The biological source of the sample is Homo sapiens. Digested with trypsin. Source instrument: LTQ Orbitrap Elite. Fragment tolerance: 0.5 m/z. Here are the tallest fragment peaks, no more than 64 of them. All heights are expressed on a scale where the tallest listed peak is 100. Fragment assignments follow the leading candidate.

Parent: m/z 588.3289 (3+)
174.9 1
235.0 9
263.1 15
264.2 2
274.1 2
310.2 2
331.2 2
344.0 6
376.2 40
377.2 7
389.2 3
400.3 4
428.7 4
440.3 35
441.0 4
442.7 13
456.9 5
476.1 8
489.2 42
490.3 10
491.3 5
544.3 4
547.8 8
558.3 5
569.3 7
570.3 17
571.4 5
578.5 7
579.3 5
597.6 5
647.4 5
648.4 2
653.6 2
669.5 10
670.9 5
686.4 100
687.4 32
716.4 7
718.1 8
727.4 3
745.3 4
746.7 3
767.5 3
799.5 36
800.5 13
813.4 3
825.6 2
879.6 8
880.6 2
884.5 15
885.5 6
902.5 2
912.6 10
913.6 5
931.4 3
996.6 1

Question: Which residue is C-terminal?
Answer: R = arginine.

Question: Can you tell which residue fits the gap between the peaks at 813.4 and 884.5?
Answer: Here the gap is 71.1, a match for alanine (A) with its residue mass of 71.0.

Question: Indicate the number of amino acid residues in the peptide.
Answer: 15 residues long.

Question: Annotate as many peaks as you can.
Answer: y2 at 310.2, y7^2 at 440.3, b8^2 at 442.7, b10^2 at 547.8, b5 at 569.3, y4 at 570.3, y4+i at 571.4, y11^2 at 647.4, y5 at 669.5, b12^2 at 670.9, b13^2 at 727.4, b7 at 813.4, y7 at 879.6, y7+i at 880.6, b8 at 884.5, b8+i at 885.5

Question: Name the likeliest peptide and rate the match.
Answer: GFHQVPFAPIVFIER(+6.02)
P(correct): 0.99

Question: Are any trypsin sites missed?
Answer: It has none.